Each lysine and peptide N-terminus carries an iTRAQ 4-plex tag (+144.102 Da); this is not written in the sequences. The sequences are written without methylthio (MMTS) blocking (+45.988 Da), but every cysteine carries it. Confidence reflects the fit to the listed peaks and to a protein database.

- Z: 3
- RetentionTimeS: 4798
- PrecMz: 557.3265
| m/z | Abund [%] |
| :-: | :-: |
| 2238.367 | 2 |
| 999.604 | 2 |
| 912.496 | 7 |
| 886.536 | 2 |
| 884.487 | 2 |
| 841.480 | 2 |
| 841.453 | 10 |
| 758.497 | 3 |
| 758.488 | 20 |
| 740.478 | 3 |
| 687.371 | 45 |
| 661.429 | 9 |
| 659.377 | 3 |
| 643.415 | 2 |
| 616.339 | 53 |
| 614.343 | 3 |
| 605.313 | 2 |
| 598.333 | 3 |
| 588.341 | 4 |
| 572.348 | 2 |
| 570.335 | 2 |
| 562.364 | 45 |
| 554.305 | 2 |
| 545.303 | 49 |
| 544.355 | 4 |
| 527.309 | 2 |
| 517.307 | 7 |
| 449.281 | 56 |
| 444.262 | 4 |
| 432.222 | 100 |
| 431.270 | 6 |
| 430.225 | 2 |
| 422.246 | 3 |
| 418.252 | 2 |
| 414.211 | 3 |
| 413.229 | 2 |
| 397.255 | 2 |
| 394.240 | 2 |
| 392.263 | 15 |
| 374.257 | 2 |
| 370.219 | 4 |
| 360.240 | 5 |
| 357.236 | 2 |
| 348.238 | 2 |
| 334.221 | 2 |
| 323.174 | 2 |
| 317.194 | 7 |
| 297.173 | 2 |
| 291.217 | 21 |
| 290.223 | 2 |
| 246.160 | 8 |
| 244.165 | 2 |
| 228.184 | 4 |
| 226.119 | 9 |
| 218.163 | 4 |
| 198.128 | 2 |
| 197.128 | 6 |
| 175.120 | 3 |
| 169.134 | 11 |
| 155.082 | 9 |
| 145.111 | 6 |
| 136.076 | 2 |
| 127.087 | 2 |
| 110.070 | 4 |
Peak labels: 127.087 (internal-PG-CO), 145.111 (tag ion), 155.082 (internal-PG), 169.134 (internal-PV-CO), 197.128 (internal-PV), 218.163 (a1), 226.119 (internal-APG), 246.160 (b1), 291.217 (y1), 317.194 (b2), 323.174 (internal-PGAP), 374.257 (y2-H2O), 392.263 (y2), 414.211 (b3-H2O), 431.270 (y3-H2O), 432.222 (b3), 449.281 (y3), 517.307 (a4), 544.355 (y4-H2O), 545.303 (b4), 562.364 (y4), 598.333 (b5-H2O), 616.339 (b5), 643.415 (y5-H2O), 661.429 (y5), 687.371 (b6), 740.478 (y6-H2O), 758.488 (y6), 841.453 (b8), 886.536 (y8), 912.496 (b9)
Candidates:
* TADIAAPGAPVIGTK	near certain, 99%
Modifications: only the fixed ones
Elemental formula: C69[13C]6H128N18[15N]2O22
Share of listed intensity explained: 87%
Protein match: 3-isopropylmalate dehydrogenase (leuB, B7J4T5)
Position in protein: 330-344
Observed mass: 1668.958 Da

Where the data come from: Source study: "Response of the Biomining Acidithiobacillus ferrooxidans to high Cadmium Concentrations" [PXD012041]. Sample organism: Acidithiobacillus ferrooxidans ATCC 53993. The sample: strain: ATCC 53993; material: cells; itraq mix: control (114), adapted to 100 mM CdSO4 (115), 60 min shock in 75 mM CdSO4 (116). Proteolysis was carried out with trypsin. Tandem mass spectra were obtained on TripleTOF 5600.